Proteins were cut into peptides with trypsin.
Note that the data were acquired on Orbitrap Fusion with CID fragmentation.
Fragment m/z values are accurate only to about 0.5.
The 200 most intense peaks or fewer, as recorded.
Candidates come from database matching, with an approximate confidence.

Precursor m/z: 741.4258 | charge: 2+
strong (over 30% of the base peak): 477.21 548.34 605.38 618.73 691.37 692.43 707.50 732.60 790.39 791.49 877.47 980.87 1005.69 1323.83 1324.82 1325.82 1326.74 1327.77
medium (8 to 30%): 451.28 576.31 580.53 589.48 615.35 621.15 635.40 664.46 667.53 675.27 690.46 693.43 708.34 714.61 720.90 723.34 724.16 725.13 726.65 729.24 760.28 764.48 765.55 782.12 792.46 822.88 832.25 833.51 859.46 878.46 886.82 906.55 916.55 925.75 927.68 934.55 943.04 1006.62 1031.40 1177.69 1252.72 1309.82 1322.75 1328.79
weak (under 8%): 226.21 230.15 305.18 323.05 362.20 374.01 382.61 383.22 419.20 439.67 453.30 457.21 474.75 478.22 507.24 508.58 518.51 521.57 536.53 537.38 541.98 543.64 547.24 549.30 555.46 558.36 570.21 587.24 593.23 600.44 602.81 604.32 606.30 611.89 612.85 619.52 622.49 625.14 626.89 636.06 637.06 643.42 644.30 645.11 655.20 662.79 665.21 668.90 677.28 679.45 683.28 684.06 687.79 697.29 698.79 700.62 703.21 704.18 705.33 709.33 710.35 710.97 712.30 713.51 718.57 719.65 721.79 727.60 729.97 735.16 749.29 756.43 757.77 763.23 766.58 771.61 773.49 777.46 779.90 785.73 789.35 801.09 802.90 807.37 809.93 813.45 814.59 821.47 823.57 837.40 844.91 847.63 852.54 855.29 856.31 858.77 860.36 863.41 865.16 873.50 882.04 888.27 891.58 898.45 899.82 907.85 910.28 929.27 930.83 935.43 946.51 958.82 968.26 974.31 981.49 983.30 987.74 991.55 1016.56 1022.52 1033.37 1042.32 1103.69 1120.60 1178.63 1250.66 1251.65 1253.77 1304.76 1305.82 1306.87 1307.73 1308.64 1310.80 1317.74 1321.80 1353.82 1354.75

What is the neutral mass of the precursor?
It comes to 1480.837 Da, via (m/z − 1.00728) × 2.

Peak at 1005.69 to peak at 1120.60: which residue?
The gap comes to 114.91. The residue that fits is aspartate (D), residue mass 115.03.

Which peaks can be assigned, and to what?
451.28 [y1 +K[TMTpro]]; 605.38 [y3 +GP]; 692.43 [y4 +S]; 791.49 [y5 +V]; 906.55 [y6 +D]; 1005.69 [y7 +V]; 1120.60 [y8 +D]; 362.20 [b1 +[TMTpro]-G]; 477.21 [b2 +D]; 576.31 [b3 +V]; 691.37 [b4 +D]; 790.39 [b5 +V]; 877.47 [b6 +S]; 934.55 [b7 +G]; 1031.40 [b8 +P]; 558.36 [b3-H2O]; 859.46 [b6-H2O]; 916.55 [b7-H2O]; 548.34 [y2 or a3]; 732.60 [parent-H2O^2+]; 478.22 [b2 isotope]; 606.30 [y3 isotope]; 693.43 [y4 isotope]; 792.46 [y5 isotope]; 860.36 [b6-H2O isotope]; 935.43 [b7 isotope]; 1006.62 [y7 isotope]

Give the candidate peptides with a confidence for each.
[TMTpro]-GDVDVSGPK[TMTpro]
How sure: 0.99

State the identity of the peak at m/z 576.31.
Peak m/z 576.31 -> b3: the first 3 residues (GDV), charge 1+.

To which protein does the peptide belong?
Neuroblast differentiation-associated protein AHNAK (AHNAK, Q09666), residues 3309 to 3317.

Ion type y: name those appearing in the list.
y1, y3, y4, y5, y6, y7 and y8.

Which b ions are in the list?
b1, b2, b3, b4, b5, b6, b7 and b8.